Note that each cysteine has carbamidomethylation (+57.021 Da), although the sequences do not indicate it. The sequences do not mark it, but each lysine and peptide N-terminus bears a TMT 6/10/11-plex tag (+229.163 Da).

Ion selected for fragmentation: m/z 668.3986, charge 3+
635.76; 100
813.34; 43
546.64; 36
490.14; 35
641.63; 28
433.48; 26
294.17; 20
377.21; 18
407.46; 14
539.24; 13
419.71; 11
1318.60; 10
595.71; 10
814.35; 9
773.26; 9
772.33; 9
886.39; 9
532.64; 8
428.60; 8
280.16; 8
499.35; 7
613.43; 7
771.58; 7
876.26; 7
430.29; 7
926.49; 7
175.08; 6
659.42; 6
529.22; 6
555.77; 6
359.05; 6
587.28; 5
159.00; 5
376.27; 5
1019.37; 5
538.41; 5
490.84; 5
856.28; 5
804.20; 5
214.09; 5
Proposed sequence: KPS(+79.97)LLIPQGSVVAR (prob. 99%)
Mods: phosphorylation on S3 | Precursor error: -0.3 ppm | Bonds covered: 5 of 13 | Source protein: Leukocyte immunoglobulin-like receptor subfamily B member 5 (LILRB5, O75023) | Stretches of unproven order: P2-L5, Q8-A13
Assignments:
635.76; 100 [parent-98^3]
813.34; 43 [y8]
546.64; 36 [b6-98^2]
490.14; 35 [b5-98^2]
641.63; 28 [unassigned]
433.48; 26 [unassigned]
294.17; 20 [b1^2]
377.21; 18 [b3-98^2]
407.46; 14 [y8^2]
539.24; 13 [b5^2]
419.71; 11 [unassigned]
1318.60; 10 [y13-98]
595.71; 10 [b7-98^2 or b6^2]
814.35; 9 [y8 iso1]
773.26; 9 [unassigned]
772.33; 9 [unassigned]
886.39; 9 [unassigned]
532.64; 8 [unassigned]
428.60; 8 [unassigned]
280.16; 8 [unassigned]
499.35; 7 [unassigned]
613.43; 7 [unassigned]
771.58; 7 [b10-18^2]
876.26; 7 [unassigned]
430.29; 7 [unassigned]
926.49; 7 [y9]
175.08; 6 [y1]
659.42; 6 [b8-98^2]
529.22; 6 [unassigned]
555.77; 6 [unassigned]
359.05; 6 [y7^2]
587.28; 5 [b1]
159.00; 5 [unassigned]
376.27; 5 [unassigned]
1019.37; 5 [unassigned]
538.41; 5 [unassigned]
490.84; 5 [unassigned]
856.28; 5 [unassigned]
804.20; 5 [unassigned]
214.09; 5 [unassigned]

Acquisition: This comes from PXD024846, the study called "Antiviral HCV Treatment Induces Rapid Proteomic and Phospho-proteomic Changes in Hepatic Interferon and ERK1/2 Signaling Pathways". In terms of species, the sample is from Homo sapiens. Conditions of this sample: material: liver biopsy; clinical group: chronic hepatitis C virus infection; treatment: before and after direct-acting antiviral therapy mixed in TMT plex. Recorded on Orbitrap Fusion. The fragment scans are low resolution (about ±0.5 m/z).